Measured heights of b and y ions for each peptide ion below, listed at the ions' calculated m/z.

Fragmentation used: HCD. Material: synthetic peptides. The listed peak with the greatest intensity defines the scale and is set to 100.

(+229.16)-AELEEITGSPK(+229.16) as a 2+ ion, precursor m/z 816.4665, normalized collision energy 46
301.207	48	b1+
376.276	20	y1+
430.250	100	b2+
473.328	47	y2+
543.334	35	b3+
560.361	5	y3+
617.382	6	y4+
672.377	55	b4+
718.430	6	y5+
801.419	40	b5+
831.514	1	y6+
914.503	5	b6+
1015.551	2	b7+
1072.572	1	b8+

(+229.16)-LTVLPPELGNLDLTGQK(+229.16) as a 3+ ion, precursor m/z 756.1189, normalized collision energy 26
331.705	2	y4++
343.254	3	b1+
376.276	17	y1+
388.247	2	y5++
504.334	13	y2+
543.370	10	b3+
559.324	1	y8++
561.356	58	y3+
587.835	2	y9++
644.377	4	y10++
656.454	100	b4+
662.403	48	y4+
753.507	5	b5+
775.488	18	y5+
805.951	10	y13++
890.514	39	y6+
979.603	25	b7+
1003.599	4	y7+
1092.687	12	b8+
1117.641	3	y8+
1149.708	7	b9+
1174.663	6	y9+
1263.751	6	b10+
1287.747	1	y10+
1376.835	2	b11+
1491.862	3	b12+
1513.842	1	y12+

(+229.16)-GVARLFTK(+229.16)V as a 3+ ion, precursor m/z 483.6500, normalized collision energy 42
118.086	7	y1+
287.192	27	b1+
307.203	54	b4++
363.745	4	b5++
386.260	100	b2+
437.279	5	b6++
457.297	64	b3+
475.344	71	y2+
487.803	5	b7++
532.345	12	y7++
576.392	86	y3+
581.879	5	y8++
613.398	4	b4+
666.432	2	b8++
723.460	50	y4+
836.544	20	y5+
974.598	5	b7+

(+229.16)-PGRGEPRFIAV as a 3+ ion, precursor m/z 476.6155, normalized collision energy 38
118.086	43	y1+
189.123	45	y2+
270.676	4	b3++
299.187	13	b4++
363.708	100	b5++
412.235	13	b6++
490.285	13	b7++
551.312	6	y10++
563.820	6	b8++
597.367	2	b4+
605.377	4	y5+
620.362	11	b9++
655.880	6	b10++
702.430	72	y6+
726.410	9	b5+
831.472	2	y7+
888.494	4	y8+

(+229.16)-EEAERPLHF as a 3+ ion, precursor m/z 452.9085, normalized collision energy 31
166.086	16	y1+
257.145	1	y4++
303.145	7	y2+
359.213	4	b1+
422.722	17	b5++
435.235	1	y7++
471.248	9	b6++
488.255	9	b2+
513.282	6	y4+
527.790	100	b7++
559.292	6	b3+
596.320	40	b8++
688.335	7	b4+
869.463	3	y7+
998.505	1	y8+
1054.573	2	b7+

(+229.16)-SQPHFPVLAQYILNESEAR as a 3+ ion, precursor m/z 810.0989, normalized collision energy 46
175.119	16	y1+
246.156	13	y2+
317.202	26	b1+
340.190	23	b4++
413.724	8	b5++
445.261	100	b2+
462.231	5	y4+
511.785	2	b7++
542.314	7	b3+
591.273	1	y5+
679.372	18	b4+
705.316	2	y6+
818.400	3	y7+
826.441	3	b5+
931.484	2	y8+
1094.548	1	y9+

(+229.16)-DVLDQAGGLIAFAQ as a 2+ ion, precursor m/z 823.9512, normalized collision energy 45
147.076	45	y1+
218.114	25	y2+
345.197	57	b1+
365.182	2	y3+
444.266	58	b2+
557.350	56	b3+
672.377	100	b4+
800.435	45	b5+
871.472	18	b6+
928.494	22	b7+
985.515	80	b8+
1098.599	12	b9+

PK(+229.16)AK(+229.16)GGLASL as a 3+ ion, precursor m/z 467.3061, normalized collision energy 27
132.102	19	y1+
219.134	44	y2+
228.163	2	b2++
263.681	7	b3++
290.171	6	y3+
442.310	46	b4++
455.318	15	b2+
470.821	9	b5++
499.332	17	b6++
526.355	6	b3+
555.874	59	b7++
591.392	100	b8++
634.908	39	b9++
651.929	4	y9++

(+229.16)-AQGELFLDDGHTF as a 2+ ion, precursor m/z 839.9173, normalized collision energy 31
166.086	4	y1+
267.134	10	y2+
301.207	15	b1+
404.193	21	y3+
429.266	15	b2+
461.214	12	y4+
576.241	19	y5+
615.330	32	b4+
691.268	12	y6+
706.854	80	b11++
728.414	51	b5+
757.378	100	b12++
804.352	7	y7+
875.482	58	b6+
988.567	38	b7+
1103.593	49	b8+
1218.620	52	b9+
1275.642	92	b10+